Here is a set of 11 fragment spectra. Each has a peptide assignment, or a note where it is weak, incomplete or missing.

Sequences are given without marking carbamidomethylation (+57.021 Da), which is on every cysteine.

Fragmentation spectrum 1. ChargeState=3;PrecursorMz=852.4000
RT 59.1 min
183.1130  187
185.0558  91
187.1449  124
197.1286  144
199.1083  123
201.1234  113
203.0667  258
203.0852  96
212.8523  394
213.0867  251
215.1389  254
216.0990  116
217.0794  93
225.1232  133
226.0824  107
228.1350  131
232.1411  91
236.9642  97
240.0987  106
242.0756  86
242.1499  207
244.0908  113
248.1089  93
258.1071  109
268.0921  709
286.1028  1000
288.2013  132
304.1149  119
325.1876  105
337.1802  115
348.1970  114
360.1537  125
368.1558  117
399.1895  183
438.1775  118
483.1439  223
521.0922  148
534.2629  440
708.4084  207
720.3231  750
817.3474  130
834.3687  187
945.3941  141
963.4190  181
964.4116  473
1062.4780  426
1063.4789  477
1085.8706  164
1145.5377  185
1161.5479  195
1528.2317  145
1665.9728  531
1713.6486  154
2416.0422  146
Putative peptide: [Acetyl]-RCPHTRDSTIQVVENGESSQGR
Confidence: good
PTMs: acetylation on the N-terminus
Matched intensity: 37%
Backbone bonds with an ion: 7 of 21
Protein: Uromodulin (UMOD, P07911)
Organism: Homo sapiens
Observed mass: 2554.178 Da
Order not fixed by the main ion series: R1-Q11, G16-E17, S18-Q20, G21-R22
Matched peaks:
183.1130  187 ?
185.0558  91 ?
187.1449  124 ?
197.1286  144 ?
199.1083  123 ?
201.1234  113 ?
203.0667  258 ?
203.0852  96 ?
212.8523  394 ?
213.0867  251 ?
215.1389  254 ?
216.0990  116 ?
217.0794  93 ?
225.1232  133 ?
226.0824  107 ?
228.1350  131 ?
232.1411  91 y2
236.9642  97 ?
240.0987  106 ?
242.0756  86 ?
242.1499  207 ?
244.0908  113 ?
248.1089  93 ?
258.1071  109 ?
268.0921  709 ?
286.1028  1000 int DST-H2O
288.2013  132 ?
304.1149  119 int DST
325.1876  105 ?
337.1802  115 ?
348.1970  114 ?
360.1537  125 int SSQG
368.1558  117 ?
399.1895  183 ?
438.1775  118 ?
483.1439  223 ?
521.0922  148 ?
534.2629  440 y5
708.4084  207 ?
720.3231  750 y7
817.3474  130 y8-NH3
834.3687  187 y8
945.3941  141 y9-H2O
963.4190  181 y9
964.4116  473 ?
1062.4780  426 y10
1063.4789  477 y10+i
1085.8706  164 ?
1145.5377  185 ?
1161.5479  195 y11
1528.2317  145 ?
1665.9728  531 ?
1713.6486  154 ?
2416.0422  146 ?

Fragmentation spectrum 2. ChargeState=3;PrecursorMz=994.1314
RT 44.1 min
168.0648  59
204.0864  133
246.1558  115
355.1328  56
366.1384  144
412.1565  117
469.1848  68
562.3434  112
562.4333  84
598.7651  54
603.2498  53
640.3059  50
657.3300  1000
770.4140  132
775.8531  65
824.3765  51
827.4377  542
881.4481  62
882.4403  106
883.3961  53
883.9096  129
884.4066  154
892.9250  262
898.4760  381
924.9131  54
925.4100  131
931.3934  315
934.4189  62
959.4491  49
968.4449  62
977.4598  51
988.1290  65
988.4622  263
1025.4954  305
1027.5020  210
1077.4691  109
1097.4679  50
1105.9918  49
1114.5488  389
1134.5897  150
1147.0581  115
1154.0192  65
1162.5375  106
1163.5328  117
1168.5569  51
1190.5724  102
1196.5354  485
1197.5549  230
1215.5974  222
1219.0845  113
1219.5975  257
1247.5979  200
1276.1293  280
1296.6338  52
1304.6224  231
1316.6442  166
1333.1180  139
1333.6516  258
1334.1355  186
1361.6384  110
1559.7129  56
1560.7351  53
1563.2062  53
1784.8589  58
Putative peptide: GGSGGGGGGGSSRPPAPQENTTSEAGLPQGEAR
Confidence: firm
PTMs: none
Matched intensity: 73%
Backbone bonds with an ion: 20 of 32
Protein: RNA-binding protein Raly (RALY, Q9UKM9)
Organism: Homo sapiens
Observed mass: 2979.372 Da
Order not fixed by the main ion series: G1-G4, S12-R13, P14-A16, P17-Q18, P28-E31, A32-R33
Matched peaks:
168.0648  59 ?
204.0864  133 ?
246.1558  115 y2
355.1328  56 b6-H2O
366.1384  144 ?
412.1565  117 b7-H2O
469.1848  68 b8-H2O
562.3434  112 ?
562.4333  84 ?
598.7651  54 b16²⁺
603.2498  53 ?
640.3059  50 y6-NH3
657.3300  1000 y6
770.4140  132 y7
775.8531  65 b19²⁺
824.3765  51 ?
827.4377  542 y8
881.4481  62 y9-NH3
882.4403  106 ?
883.3961  53 b21²⁺
883.9096  129 y17-H2O²⁺
884.4066  154 y17-NH3²⁺
892.9250  262 y17²⁺
898.4760  381 y9
924.9131  54 b22-H2O²⁺
925.4100  131 b22-NH3²⁺
931.3934  315 b13
934.4189  62 ?
959.4491  49 ?
968.4449  62 ?
977.4598  51 ?
988.1290  65 precursor-H2O³⁺
988.4622  263 precursor-NH3³⁺
1025.4954  305 y20²⁺
1027.5020  210 y10
1077.4691  109 b25²⁺
1097.4679  50 b26-NH3²⁺
1105.9918  49 b26²⁺
1114.5488  389 y11
1134.5897  150 ?
1147.0581  115 y22²⁺
1154.0192  65 b27-NH3²⁺
1162.5375  106 b27²⁺
1163.5328  117 ?
1168.5569  51 ?
1190.5724  102 y23²⁺
1196.5354  485 b16
1197.5549  230 ?
1215.5974  222 y12
1219.0845  113 y24²⁺
1219.5975  257 ?
1247.5979  200 y25²⁺
1276.1293  280 ?
1296.6338  52 ?
1304.6224  231 y27²⁺
1316.6442  166 y13
1333.1180  139 y28²⁺
1333.6516  258 ?
1334.1355  186 ?
1361.6384  110 y29²⁺
1559.7129  56 y15
1560.7351  53 ?
1563.2062  53 ?
1784.8589  58 y17

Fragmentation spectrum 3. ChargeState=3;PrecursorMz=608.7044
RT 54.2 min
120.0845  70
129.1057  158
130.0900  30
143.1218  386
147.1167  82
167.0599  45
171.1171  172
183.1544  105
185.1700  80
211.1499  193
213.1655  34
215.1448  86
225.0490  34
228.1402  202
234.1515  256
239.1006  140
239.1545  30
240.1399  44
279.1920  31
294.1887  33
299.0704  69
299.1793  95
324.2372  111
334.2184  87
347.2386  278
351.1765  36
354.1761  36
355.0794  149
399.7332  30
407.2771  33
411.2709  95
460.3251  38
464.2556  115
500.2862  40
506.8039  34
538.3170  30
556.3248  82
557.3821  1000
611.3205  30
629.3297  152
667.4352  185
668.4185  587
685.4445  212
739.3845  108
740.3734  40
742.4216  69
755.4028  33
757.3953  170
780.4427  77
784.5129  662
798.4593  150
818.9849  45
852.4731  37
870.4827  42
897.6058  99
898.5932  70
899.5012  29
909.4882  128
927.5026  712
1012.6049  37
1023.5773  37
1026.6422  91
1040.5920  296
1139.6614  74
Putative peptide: [Acetyl]-KKKELEEIVQPIISK
Confidence: fair
Observed mass: 1823.091 Da
Matched peaks:
120.0845  70 ?
129.1057  158 ?
130.0900  30 ?
143.1218  386 ?
147.1167  82 ?
167.0599  45 ?
171.1171  172 ?
183.1544  105 ?
185.1700  80 ?
211.1499  193 ?
213.1655  34 ?
215.1448  86 ?
225.0490  34 ?
228.1402  202 ?
234.1515  256 ?
239.1006  140 ?
239.1545  30 ?
240.1399  44 ?
279.1920  31 y5²⁺
294.1887  33 ?
299.0704  69 ?
299.1793  95 ?
324.2372  111 ?
334.2184  87 ?
347.2386  278 ?
351.1765  36 ?
354.1761  36 ?
355.0794  149 ?
399.7332  30 b6²⁺
407.2771  33 ?
411.2709  95 ?
460.3251  38 ?
464.2556  115 b7²⁺
500.2862  40 ?
506.8039  34 ?
538.3170  30 ?
556.3248  82 ?
557.3821  1000 ?
611.3205  30 ?
629.3297  152 ?
667.4352  185 ?
668.4185  587 ?
685.4445  212 ?
739.3845  108 ?
740.3734  40 ?
742.4216  69 ?
755.4028  33 ?
757.3953  170 ?
780.4427  77 b6-H2O
784.5129  662 ?
798.4593  150 b6
818.9849  45 y14-NH3²⁺
852.4731  37 ?
870.4827  42 ?
897.6058  99 ?
898.5932  70 ?
899.5012  29 ?
909.4882  128 b7-H2O
927.5026  712 b7
1012.6049  37 ?
1023.5773  37 b8-NH3
1026.6422  91 ?
1040.5920  296 b8
1139.6614  74 b9

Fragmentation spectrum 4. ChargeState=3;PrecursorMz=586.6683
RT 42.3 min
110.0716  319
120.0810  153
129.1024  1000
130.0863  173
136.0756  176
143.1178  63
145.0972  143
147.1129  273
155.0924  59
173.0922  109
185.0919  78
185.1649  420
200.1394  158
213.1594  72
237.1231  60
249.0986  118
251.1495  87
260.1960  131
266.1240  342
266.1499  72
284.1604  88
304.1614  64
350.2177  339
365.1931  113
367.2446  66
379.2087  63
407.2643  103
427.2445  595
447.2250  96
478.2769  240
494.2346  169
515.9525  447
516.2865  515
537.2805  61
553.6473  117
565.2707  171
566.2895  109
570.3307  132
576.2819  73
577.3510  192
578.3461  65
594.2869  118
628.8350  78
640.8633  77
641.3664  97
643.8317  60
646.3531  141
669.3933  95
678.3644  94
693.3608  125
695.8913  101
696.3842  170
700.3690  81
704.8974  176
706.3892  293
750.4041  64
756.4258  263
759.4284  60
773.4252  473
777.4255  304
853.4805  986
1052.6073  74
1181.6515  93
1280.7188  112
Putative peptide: VIHQVEAKPSVYFIK
Confidence: firm
PTMs: none
Matched intensity: 84%
Backbone bonds with an ion: 14 of 14
Observed mass: 1756.983 Da
Order not fixed by the main ion series: none
Matched peaks:
110.0716  319 H immonium
120.0810  153 F immonium
129.1024  1000 y1-H2O
130.0863  173 y1-NH3
136.0756  176 Y immonium
143.1178  63 ?
145.0972  143 ?
147.1129  273 y1
155.0924  59 ?
173.0922  109 ?
185.0919  78 int PS
185.1649  420 a2
200.1394  158 int AK
213.1594  72 b2
237.1231  60 ?
249.0986  118 ?
251.1495  87 int IH
260.1960  131 y2
266.1240  342 int HQ
266.1499  72 int PSV-H2O
284.1604  88 int PSV
304.1614  64 ?
350.2177  339 b3
365.1931  113 int HQV
367.2446  66 ?
379.2087  63 int IHQ
407.2643  103 y3
427.2445  595 y7²⁺
447.2250  96 int PSVY
478.2769  240 b4
494.2346  169 int HQVE
515.9525  447 y13³⁺
516.2865  515 y13³⁺+i
537.2805  61 ?
553.6473  117 y14³⁺
565.2707  171 ?
566.2895  109 ?
570.3307  132 y4
576.2819  73 ?
577.3510  192 b5
578.3461  65 ?
594.2869  118 int PSVYF
628.8350  78 ?
640.8633  77 y11²⁺
641.3664  97 y11²⁺+i
643.8317  60 ?
646.3531  141 ?
669.3933  95 y5
678.3644  94 ?
693.3608  125 ?
695.8913  101 y12-H2O²⁺
696.3842  170 y12-NH3²⁺
700.3690  81 ?
704.8974  176 y12²⁺
706.3892  293 b6
750.4041  64 ?
756.4258  263 y6
759.4284  60 ?
773.4252  473 y13²⁺
777.4255  304 b7
853.4805  986 y7
1052.6073  74 y9
1181.6515  93 y10
1280.7188  112 y11

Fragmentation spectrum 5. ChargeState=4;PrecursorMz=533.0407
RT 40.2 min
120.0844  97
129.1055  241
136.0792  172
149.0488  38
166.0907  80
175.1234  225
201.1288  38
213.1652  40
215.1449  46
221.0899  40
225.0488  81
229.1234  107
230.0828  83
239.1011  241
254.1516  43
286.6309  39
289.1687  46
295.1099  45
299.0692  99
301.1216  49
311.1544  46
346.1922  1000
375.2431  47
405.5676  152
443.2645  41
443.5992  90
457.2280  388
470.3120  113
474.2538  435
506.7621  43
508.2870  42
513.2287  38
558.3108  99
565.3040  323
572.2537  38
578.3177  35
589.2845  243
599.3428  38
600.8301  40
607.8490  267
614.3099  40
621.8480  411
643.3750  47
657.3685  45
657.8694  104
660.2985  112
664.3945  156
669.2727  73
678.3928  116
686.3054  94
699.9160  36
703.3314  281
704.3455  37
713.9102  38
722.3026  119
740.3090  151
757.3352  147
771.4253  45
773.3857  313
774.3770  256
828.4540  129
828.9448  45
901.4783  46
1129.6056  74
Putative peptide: [Carbamyl]-VGVFKNGRVEIIANDQGNR
Confidence: good
PTMs: carbamylation on the N-terminus
Matched intensity: 13%
Backbone bonds with an ion: 5 of 18
Protein: Endoplasmic reticulum chaperone BiP (HSPA5, P11021)
Organism: Homo sapiens
Observed mass: 2128.134 Da
Order not fixed by the main ion series: V1-E10, N14-D15, Q16-R19
Matched peaks:
120.0844  97 ?
129.1055  241 ?
136.0792  172 ?
149.0488  38 ?
166.0907  80 ?
175.1234  225 ?
201.1288  38 ?
213.1652  40 ?
215.1449  46 ?
221.0899  40 ?
225.0488  81 ?
229.1234  107 ?
230.0828  83 ?
239.1011  241 ?
254.1516  43 ?
286.6309  39 ?
289.1687  46 ?
295.1099  45 ?
299.0692  99 ?
301.1216  49 ?
311.1544  46 ?
346.1922  1000 ?
375.2431  47 ?
405.5676  152 ?
443.2645  41 ?
443.5992  90 ?
457.2280  388 ?
470.3120  113 ?
474.2538  435 ?
506.7621  43 ?
508.2870  42 ?
513.2287  38 ?
558.3108  99 ?
565.3040  323 b10²⁺
572.2537  38 ?
578.3177  35 ?
589.2845  243 ?
599.3428  38 ?
600.8301  40 ?
607.8490  267 ?
614.3099  40 ?
621.8480  411 b11²⁺
643.3750  47 ?
657.3685  45 ?
657.8694  104 ?
660.2985  112 ?
664.3945  156 ?
669.2727  73 ?
678.3928  116 b12²⁺
686.3054  94 ?
699.9160  36 ?
703.3314  281 ?
704.3455  37 ?
713.9102  38 b13²⁺
722.3026  119 ?
740.3090  151 ?
757.3352  147 ?
771.4253  45 ?
773.3857  313 ?
774.3770  256 ?
828.4540  129 b15²⁺
828.9448  45 ?
901.4783  46 ?
1129.6056  74 b10

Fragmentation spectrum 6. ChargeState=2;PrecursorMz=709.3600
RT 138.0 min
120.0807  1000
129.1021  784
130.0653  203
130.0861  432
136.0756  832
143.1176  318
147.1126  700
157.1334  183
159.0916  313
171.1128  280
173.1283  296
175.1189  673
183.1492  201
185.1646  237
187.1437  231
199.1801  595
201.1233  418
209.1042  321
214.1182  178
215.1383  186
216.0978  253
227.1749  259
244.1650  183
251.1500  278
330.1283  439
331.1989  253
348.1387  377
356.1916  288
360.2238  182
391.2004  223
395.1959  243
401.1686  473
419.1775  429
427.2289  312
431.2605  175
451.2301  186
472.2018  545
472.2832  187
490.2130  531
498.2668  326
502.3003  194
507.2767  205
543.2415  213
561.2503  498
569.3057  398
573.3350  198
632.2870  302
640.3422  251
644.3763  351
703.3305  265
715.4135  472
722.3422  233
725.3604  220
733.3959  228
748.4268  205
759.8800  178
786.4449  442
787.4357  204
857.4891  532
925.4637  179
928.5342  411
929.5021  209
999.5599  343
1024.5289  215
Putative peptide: [Acetyl]-HPAAAAAAAAAAAAAAGA
Confidence: tentative
Observed mass: 1416.705 Da
Matched peaks: none made

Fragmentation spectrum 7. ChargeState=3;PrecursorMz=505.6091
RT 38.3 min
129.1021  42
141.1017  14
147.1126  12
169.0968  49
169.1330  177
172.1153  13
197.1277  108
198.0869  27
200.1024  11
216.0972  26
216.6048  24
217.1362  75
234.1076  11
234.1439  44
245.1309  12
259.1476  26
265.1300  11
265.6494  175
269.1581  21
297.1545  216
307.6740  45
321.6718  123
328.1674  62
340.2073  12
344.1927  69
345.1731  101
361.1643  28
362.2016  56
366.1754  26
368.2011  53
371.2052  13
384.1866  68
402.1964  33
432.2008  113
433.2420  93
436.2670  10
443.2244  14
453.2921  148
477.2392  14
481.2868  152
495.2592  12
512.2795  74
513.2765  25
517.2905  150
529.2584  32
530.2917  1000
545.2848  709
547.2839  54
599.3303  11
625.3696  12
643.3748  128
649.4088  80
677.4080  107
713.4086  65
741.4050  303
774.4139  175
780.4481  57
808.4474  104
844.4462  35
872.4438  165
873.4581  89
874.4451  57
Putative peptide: RM[Oxidation]GAIPVMIPAQSK
Confidence: firm
PTMs: oxidation on M2
Matched intensity: 86%
Backbone bonds with an ion: 11 of 13
Protein: Coxsackievirus and adenovirus receptor (CXADR, P78310)
Organism: Homo sapiens
Observed mass: 1513.805 Da
Order not fixed by the main ion series: R1-G3
Matched peaks:
129.1021  42 y1-H2O
141.1017  14 int PA-CO
147.1126  12 y1
169.0968  49 int PA
169.1330  177 int PV-CO
172.1153  13 ?
197.1277  108 int PV
198.0869  27 int QS-H2O
200.1024  11 int AQ
216.0972  26 int QS
216.6048  24 b4²⁺
217.1362  75 int MI-CO
234.1076  11 ?
234.1439  44 y2
245.1309  12 int MI
259.1476  26 ?
265.1300  11 ?
265.6494  175 y5²⁺
269.1581  21 ?
297.1545  216 int PAQ
307.6740  45 ?
321.6718  123 b6²⁺
328.1674  62 int PVM
340.2073  12 ?
344.1927  69 y3-H2O
345.1731  101 y3-NH3
361.1643  28 b3
362.2016  56 y3
366.1754  26 ?
368.2011  53 b4-CH4SO
371.2052  13 b7²⁺
384.1866  68 int PAQS
402.1964  33 ?
432.2008  113 b4
433.2420  93 y4
436.2670  10 ?
443.2244  14 ?
453.2921  148 ?
477.2392  14 ?
481.2868  152 b5-CH4SO
495.2592  12 ?
512.2795  74 y5-H2O
513.2765  25 ?
517.2905  150 a5
529.2584  32 ?
530.2917  1000 y5
545.2848  709 b5
547.2839  54 ?
599.3303  11 ?
625.3696  12 y6-H2O
643.3748  128 y6
649.4088  80 ?
677.4080  107 b7-CH4SO
713.4086  65 a7
741.4050  303 b7
774.4139  175 y7
780.4481  57 ?
808.4474  104 b8-CH4SO
844.4462  35 a8
872.4438  165 b8
873.4581  89 ?
874.4451  57 ?

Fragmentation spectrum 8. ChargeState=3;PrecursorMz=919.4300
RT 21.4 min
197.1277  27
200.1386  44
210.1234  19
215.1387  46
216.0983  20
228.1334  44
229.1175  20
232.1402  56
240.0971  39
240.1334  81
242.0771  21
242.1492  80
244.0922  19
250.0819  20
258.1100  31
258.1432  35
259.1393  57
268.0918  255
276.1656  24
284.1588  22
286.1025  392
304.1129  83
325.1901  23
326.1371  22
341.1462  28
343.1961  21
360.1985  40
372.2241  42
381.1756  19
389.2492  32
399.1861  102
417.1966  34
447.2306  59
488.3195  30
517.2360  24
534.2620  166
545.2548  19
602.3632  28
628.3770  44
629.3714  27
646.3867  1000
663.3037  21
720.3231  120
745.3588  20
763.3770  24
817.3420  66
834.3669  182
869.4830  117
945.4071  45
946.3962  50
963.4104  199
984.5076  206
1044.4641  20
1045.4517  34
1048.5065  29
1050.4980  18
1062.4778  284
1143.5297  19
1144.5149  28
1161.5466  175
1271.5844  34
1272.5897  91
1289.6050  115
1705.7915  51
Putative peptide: QDRCPHTRDSTIQVVENGESSQGR
Confidence: firm
PTMs: only the fixed ones
Matched intensity: 47%
Backbone bonds with an ion: 14 of 23
Protein: Uromodulin (UMOD, P07911)
Organism: Homo sapiens
Observed mass: 2755.268 Da
Order not fixed by the main ion series: Q1-D2, R3-P5, H6-R8, D9-I12, G23-R24
Matched peaks:
197.1277  27 ?
200.1386  44 ?
210.1234  19 ?
215.1387  46 ?
216.0983  20 a2
228.1334  44 ?
229.1175  20 ?
232.1402  56 y2
240.0971  39 ?
240.1334  81 ?
242.0771  21 ?
242.1492  80 ?
244.0922  19 b2
250.0819  20 ?
258.1100  31 ?
258.1432  35 ?
259.1393  57 ?
268.0918  255 ?
276.1656  24 ?
284.1588  22 ?
286.1025  392 int DST-H2O
304.1129  83 int DST
325.1901  23 ?
326.1371  22 ?
341.1462  28 ?
343.1961  21 int TIQ
360.1985  40 y3
372.2241  42 ?
381.1756  19 ?
389.2492  32 ?
399.1861  102 ?
417.1966  34 int DSTI
447.2306  59 y4
488.3195  30 ?
517.2360  24 y5-NH3
534.2620  166 y5
545.2548  19 ?
602.3632  28 ?
628.3770  44 ?
629.3714  27 ?
646.3867  1000 ?
663.3037  21 y6
720.3231  120 y7
745.3588  20 ?
763.3770  24 ?
817.3420  66 y8-NH3
834.3669  182 y8
869.4830  117 ?
945.4071  45 y9-H2O
946.3962  50 ?
963.4104  199 y9
984.5076  206 ?
1044.4641  20 y10-H2O
1045.4517  34 y10-NH3
1048.5065  29 ?
1050.4980  18 y19²⁺
1062.4778  284 y10
1143.5297  19 y11-H2O
1144.5149  28 y11-NH3
1161.5466  175 y11
1271.5844  34 y12-H2O
1272.5897  91 y12-NH3
1289.6050  115 y12
1705.7915  51 y16

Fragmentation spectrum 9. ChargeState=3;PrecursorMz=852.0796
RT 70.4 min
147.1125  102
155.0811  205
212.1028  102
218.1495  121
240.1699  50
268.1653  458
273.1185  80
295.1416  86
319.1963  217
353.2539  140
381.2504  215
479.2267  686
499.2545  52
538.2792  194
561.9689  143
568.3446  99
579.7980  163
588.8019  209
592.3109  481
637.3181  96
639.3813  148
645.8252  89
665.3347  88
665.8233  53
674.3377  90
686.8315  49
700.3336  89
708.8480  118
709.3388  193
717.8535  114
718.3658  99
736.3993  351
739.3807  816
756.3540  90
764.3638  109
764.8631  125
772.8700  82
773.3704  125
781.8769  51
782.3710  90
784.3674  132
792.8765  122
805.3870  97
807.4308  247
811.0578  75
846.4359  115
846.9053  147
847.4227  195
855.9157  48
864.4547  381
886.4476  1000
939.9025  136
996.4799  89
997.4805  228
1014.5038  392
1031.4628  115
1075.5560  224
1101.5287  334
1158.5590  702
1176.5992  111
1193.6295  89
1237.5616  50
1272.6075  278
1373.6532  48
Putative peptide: GPGILSMANAGPNTNGSQFFICTAK isolated at M+1
Confidence: good
PTMs: only the fixed ones
Matched intensity: 56%
Backbone bonds with an ion: 15 of 24
Protein: Peptidyl-prolyl cis-trans isomerase A (PPIA, P62937)
Organism: Homo sapiens
Observed mass: 2553.217 Da (M+1 peak)
Order not fixed by the main ion series: G1-P2, I4-G11, P12-N13
Matched peaks:
147.1125  102 y1
155.0811  205 b2
212.1028  102 b3
218.1495  121 y2
240.1699  50 ?
268.1653  458 int PGI
273.1185  80 int TNG
295.1416  86 int FF
319.1963  217 y3
353.2539  140 ?
381.2504  215 int PGIL
479.2267  686 y4
499.2545  52 ?
538.2792  194 ?
561.9689  143 ?
568.3446  99 ?
579.7980  163 ?
588.8019  209 ?
592.3109  481 y5
637.3181  96 ?
639.3813  148 ?
645.8252  89 ?
665.3347  88 ?
665.8233  53 ?
674.3377  90 ?
686.8315  49 ?
700.3336  89 ?
708.8480  118 ?
709.3388  193 ?
717.8535  114 ?
718.3658  99 ?
736.3993  351 ?
739.3807  816 y6
756.3540  90 ?
764.3638  109 ?
764.8631  125 ?
772.8700  82 ?
773.3704  125 ?
781.8769  51 ?
782.3710  90 ?
784.3674  132 y14-NH3²⁺
792.8765  122 y14²⁺
805.3870  97 ?
807.4308  247 ?
811.0578  75 ?
846.4359  115 ?
846.9053  147 ?
847.4227  195 ?
855.9157  48 ?
864.4547  381 ?
886.4476  1000 y7
939.9025  136 ?
996.4799  89 ?
997.4805  228 y8-NH3
1014.5038  392 y8
1031.4628  115 ?
1075.5560  224 ?
1101.5287  334 y9
1158.5590  702 y10
1176.5992  111 ?
1193.6295  89 ?
1237.5616  50 ?
1272.6075  278 y11
1373.6532  48 y12

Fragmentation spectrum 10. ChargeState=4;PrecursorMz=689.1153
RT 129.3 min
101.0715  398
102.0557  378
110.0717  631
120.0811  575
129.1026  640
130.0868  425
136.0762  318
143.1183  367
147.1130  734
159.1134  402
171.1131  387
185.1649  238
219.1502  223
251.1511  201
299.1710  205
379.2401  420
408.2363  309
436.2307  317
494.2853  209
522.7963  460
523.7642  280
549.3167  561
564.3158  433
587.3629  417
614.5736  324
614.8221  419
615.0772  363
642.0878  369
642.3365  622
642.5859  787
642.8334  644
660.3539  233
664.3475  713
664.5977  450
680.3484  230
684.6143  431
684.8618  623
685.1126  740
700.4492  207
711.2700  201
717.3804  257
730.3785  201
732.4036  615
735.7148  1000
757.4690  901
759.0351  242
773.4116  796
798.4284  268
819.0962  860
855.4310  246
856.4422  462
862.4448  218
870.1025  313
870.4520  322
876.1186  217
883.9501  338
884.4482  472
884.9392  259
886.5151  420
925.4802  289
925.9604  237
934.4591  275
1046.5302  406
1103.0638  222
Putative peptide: VAQHLGESTVRTIAMDGTEGLVRGQK
Confidence: good
PTMs: none
Matched intensity: 68%
Backbone bonds with an ion: 13 of 25
Protein: ATP synthase F(1) complex subunit beta, mitochondrial (ATP5F1B, P06576)
Organism: Homo sapiens
Observed mass: 2752.432 Da
Order not fixed by the main ion series: G6-A14, M15-D16, V22-Q25
Matched peaks:
101.0715  398 Q immonium
102.0557  378 E immonium
110.0717  631 H immonium
120.0811  575 ?
129.1026  640 y1-H2O
130.0868  425 y1-NH3
136.0762  318 ?
143.1183  367 a2
147.1130  734 y1
159.1134  402 ?
171.1131  387 b2
185.1649  238 ?
219.1502  223 ?
251.1511  201 int HL
299.1710  205 b3
379.2401  420 y7²⁺
408.2363  309 a4
436.2307  317 b4
494.2853  209 y9²⁺
522.7963  460 y10²⁺
523.7642  280 ?
549.3167  561 b5
564.3158  433 ?
587.3629  417 y5
614.5736  324 y23⁴⁺
614.8221  419 y23⁴⁺+i
615.0772  363 y23⁴⁺+2i
642.0878  369 ?
642.3365  622 ?
642.5859  787 ?
642.8334  644 ?
660.3539  233 ?
664.3475  713 y25⁴⁺
664.5977  450 y25⁴⁺+i
680.3484  230 ?
684.6143  431 precursor-H2O⁴⁺
684.8618  623 precursor-NH3⁴⁺
685.1126  740 precursor-NH3⁴⁺+i
700.4492  207 y6
711.2700  201 ?
717.3804  257 b7-H2O
730.3785  201 ?
732.4036  615 b14²⁺
735.7148  1000 y21³⁺
757.4690  901 y7
759.0351  242 ?
773.4116  796 y22³⁺
798.4284  268 ?
819.0962  860 y23³⁺
855.4310  246 b16²⁺
856.4422  462 ?
862.4448  218 ?
870.1025  313 ?
870.4520  322 ?
876.1186  217 ?
883.9501  338 b17²⁺
884.4482  472 b17²⁺+i
884.9392  259 ?
886.5151  420 y8
925.4802  289 b18-H2O²⁺
925.9604  237 b18-NH3²⁺
934.4591  275 b18²⁺
1046.5302  406 ?
1103.0638  222 y21²⁺

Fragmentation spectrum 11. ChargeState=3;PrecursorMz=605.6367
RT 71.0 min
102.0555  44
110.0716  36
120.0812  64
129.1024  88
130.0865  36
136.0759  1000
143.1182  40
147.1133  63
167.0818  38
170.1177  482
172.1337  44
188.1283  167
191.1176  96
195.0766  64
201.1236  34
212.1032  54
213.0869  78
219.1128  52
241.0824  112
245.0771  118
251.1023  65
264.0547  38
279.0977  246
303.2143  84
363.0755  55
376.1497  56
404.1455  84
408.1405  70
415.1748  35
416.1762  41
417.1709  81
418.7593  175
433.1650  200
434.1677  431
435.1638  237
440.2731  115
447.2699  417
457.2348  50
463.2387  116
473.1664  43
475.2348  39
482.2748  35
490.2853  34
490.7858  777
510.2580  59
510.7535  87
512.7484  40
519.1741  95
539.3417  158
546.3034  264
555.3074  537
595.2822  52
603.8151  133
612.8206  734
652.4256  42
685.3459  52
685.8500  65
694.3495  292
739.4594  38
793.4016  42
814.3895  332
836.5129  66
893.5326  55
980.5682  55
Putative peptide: [Acetyl]-KQEYDESGPSIVHRK
Confidence: fair
Alternative assignments: K[Acetyl]QEYDESGPSIVHRK - speculative
Observed mass: 1813.888 Da
Matched peaks (best match):
102.0555  44 E immonium
110.0716  36 H immonium
120.0812  64 ?
129.1024  88 y1-H2O
130.0865  36 y1-NH3
136.0759  1000 Y immonium
143.1182  40 a1
147.1133  63 y1
167.0818  38 ?
170.1177  482 ?
172.1337  44 ?
188.1283  167 ?
191.1176  96 ?
195.0766  64 ?
201.1236  34 int SI
212.1032  54 ?
213.0869  78 ?
219.1128  52 ?
241.0824  112 ?
245.0771  118 int DE
251.1023  65 int YD-CO
264.0547  38 ?
279.0977  246 int YD
303.2143  84 y2
363.0755  55 ?
376.1497  56 ?
404.1455  84 ?
408.1405  70 int EYD
415.1748  35 ?
416.1762  41 ?
417.1709  81 ?
418.7593  175 y7²⁺
433.1650  200 ?
434.1677  431 ?
435.1638  237 ?
440.2731  115 y3
447.2699  417 y8²⁺
457.2348  50 ?
463.2387  116 y12³⁺
473.1664  43 ?
475.2348  39 ?
482.2748  35 y9-NH3²⁺
490.2853  34 ?
490.7858  777 y9²⁺
510.2580  59 ?
510.7535  87 ?
512.7484  40 ?
519.1741  95 ?
539.3417  158 y4
546.3034  264 y10-H2O²⁺
555.3074  537 y10²⁺
595.2822  52 ?
603.8151  133 y11-H2O²⁺
612.8206  734 y11²⁺
652.4256  42 y5
685.3459  52 y12-H2O²⁺
685.8500  65 y12-H2O²⁺+i
694.3495  292 y12²⁺
739.4594  38 y6
793.4016  42 ?
814.3895  332 y14-NH3²⁺
836.5129  66 y7
893.5326  55 y8
980.5682  55 y9

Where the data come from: In terms of species, the sample is from Homo sapiens. Method used for fragmentation: HCD.